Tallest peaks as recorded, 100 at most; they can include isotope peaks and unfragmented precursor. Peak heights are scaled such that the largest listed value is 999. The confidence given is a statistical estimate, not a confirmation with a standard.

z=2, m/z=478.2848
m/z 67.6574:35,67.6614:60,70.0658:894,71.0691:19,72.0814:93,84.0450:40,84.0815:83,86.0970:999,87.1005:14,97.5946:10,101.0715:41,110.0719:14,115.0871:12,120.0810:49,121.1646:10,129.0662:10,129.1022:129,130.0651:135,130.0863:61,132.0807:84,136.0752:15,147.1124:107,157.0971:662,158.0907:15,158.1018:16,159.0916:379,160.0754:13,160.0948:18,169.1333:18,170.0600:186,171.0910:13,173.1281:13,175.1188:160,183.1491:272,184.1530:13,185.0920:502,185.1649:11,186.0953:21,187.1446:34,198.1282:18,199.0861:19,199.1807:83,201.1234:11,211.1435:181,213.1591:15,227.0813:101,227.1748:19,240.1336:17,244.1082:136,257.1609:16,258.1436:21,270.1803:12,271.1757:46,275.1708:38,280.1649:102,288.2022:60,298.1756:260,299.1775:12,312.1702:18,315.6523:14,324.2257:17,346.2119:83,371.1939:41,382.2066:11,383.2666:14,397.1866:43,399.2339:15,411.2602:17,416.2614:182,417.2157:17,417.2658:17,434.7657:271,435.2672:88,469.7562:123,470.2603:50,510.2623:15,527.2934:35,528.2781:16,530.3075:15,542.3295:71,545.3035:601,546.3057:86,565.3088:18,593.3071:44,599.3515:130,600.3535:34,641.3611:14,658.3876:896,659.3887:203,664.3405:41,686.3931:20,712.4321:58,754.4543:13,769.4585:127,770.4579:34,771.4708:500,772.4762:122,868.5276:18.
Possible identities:
1) SPLLEQLR	probable, 90%
Mods: none | Elemental formula: C42H74N12O13 | Theoretical neutral mass: 954.5498 Da | Precursor mass error: +5.5 ppm | Intensity explained: 72% | Bonds covered: 7 of 7 | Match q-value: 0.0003 | Source protein: mRNA-binding protein PUF3 (PUF3, Q07807) | Protein positions: 515-522 | Taxon: Saccharomyces cerevisiae | Order not fixed by the main ion series: none
Peak labels: {"175.1188": "y1 +R", "288.2022": "y2 +L", "416.2614": "y3 +Q", "545.3035": "y4 +E", "658.3876": "y5 +L", "771.4708": "y6 +L", "868.5276": "y7 +P", "434.7657": "y7++", "185.0920": "b2 +SP", "298.1756": "b3 +L", "411.2602": "b4 +L", "158.0907": "y1-NH3", "271.1757": "y2-NH3", "399.2339": "y3-NH3", "527.2934": "y4-H2O", "528.2781": "y4-NH3", "641.3611": "y5-NH3", "280.1649": "b3-H2O", "157.0971": "a2", "270.1803": "a3", "383.2666": "a4", "183.1491": "PL-CO internal", "199.1807": "LL-CO internal", "211.1435": "PL internal", "227.1748": "LL internal", "324.2257": "PLL internal", "371.1939": "LEQ internal", "70.0658": "Imm-P", "84.0450": "Imm-E-H2O", "86.0970": "Imm-L/I", "101.0715": "Imm-Q", "71.0691": "Imm-P isotope", "87.1005": "Imm-L/I isotope", "158.1018": "a2 isotope", "184.1530": "PL-CO internal isotope", "186.0953": "b2 isotope", "299.1775": "b3 isotope", "417.2658": "y3 isotope", "435.2672": "y7++ isotope", "546.3057": "y4 isotope", "659.3887": "y5 isotope", "772.4762": "y6 isotope"}

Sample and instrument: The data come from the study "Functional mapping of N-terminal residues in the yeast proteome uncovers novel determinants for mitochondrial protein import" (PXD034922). Sample organism: Saccharomyces cerevisiae. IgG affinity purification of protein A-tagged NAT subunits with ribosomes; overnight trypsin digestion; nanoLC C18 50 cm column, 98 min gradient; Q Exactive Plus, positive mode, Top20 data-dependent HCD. Experimental condition: strain: BY4741; material: cells; genotype: ARD1-protein A tagged; treatment: bait Ard1p (NatA); extract: IgG affinity purification of translating ribosomes (sel-TRAP). Proteins were cut into peptides with trypsin. Tandem mass spectra were obtained by HCD.